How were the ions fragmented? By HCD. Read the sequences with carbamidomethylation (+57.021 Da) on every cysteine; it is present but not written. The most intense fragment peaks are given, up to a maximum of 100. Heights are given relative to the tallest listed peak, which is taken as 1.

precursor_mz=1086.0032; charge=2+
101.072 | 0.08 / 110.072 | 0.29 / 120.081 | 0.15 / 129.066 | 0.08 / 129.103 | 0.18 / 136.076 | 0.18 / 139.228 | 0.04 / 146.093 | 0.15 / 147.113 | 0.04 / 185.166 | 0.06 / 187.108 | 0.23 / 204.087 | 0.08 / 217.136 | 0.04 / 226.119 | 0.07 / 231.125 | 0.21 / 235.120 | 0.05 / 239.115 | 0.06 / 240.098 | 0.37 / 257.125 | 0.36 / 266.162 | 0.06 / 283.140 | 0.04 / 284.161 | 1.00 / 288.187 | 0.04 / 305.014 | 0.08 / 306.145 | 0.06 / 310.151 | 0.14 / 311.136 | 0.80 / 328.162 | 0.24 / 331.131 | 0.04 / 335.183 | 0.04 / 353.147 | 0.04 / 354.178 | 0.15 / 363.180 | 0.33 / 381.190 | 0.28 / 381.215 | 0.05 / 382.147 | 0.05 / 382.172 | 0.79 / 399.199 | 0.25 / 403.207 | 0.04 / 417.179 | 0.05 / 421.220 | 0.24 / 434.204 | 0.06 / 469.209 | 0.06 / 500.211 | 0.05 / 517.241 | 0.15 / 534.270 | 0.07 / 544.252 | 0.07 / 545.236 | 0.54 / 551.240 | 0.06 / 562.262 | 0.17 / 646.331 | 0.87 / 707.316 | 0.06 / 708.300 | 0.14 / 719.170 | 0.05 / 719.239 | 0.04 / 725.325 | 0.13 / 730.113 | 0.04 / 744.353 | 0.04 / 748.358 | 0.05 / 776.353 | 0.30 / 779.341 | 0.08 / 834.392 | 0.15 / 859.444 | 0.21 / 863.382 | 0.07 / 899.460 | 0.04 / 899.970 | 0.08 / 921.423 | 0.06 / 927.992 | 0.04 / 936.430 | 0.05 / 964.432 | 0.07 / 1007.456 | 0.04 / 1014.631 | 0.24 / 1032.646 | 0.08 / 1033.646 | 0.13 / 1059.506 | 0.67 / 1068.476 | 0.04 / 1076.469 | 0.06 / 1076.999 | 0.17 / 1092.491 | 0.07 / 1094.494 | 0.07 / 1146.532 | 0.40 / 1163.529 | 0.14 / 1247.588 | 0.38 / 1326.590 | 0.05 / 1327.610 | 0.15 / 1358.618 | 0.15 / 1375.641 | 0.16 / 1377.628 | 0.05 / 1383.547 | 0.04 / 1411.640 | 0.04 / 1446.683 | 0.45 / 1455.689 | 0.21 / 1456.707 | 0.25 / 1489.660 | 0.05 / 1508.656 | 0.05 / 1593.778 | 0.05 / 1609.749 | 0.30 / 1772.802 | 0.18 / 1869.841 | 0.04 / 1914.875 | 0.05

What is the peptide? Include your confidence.
QQAAYYAQTSPQGMPQHPPA
Chance of being right: 0.99
Next best: -

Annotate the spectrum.
187.108 (y2), 284.161 (y3), 421.220 (y4), 646.331 (y6), 834.392 (y8), 1059.506 (y10), 1146.532 (y11), 1247.588 (y12), 1375.641 (y13), 1446.683 (y14), 1609.749 (y15), 1772.802 (y16), 1914.875 (y18), 257.125 (b2), 328.162 (b3), 399.199 (b4), 562.262 (b5), 725.325 (b6), 403.207 (y4-H2O), 1358.618 (y13-NH3), 239.115 (b2-H2O), 240.098 (b2-NH3), 310.151 (b3-H2O), 311.136 (b3-NH3), 381.190 (b4-H2O), 382.172 (b4-NH3), 544.252 (b5-H2O), 545.236 (b5-NH3), 707.316 (b6-H2O), 708.300 (b6-NH3), 779.341 (b7-NH3), 1007.456 (b9-H2O), 1094.494 (b10-H2O), 1508.656 (b14-NH3), 1869.841 (b17-H2O), 101.072 (a1), 534.270 (a5), 1076.999 (p-H2O²⁺), 226.119 (internal PQ), 235.120 (internal HP), 283.140 (internal PQG), 306.145 (internal AAY), 363.180 (internal PQH), 434.204 (internal QAAY), 469.209 (internal AAYY), 110.072 (immonium H), 136.076 (immonium Y)

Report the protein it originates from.
Far upstream element-binding protein 1 (FUBP1, Q96AE4), residues 621 to 640.

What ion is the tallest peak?
The annotation at m/z 284.161 is y3, which stands for the last 3 residues (PPA), charge 1+.

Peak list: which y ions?
y2, y3, y4, y6, y8, y10, y11, y12, y13, y14, y15, y16 and y18.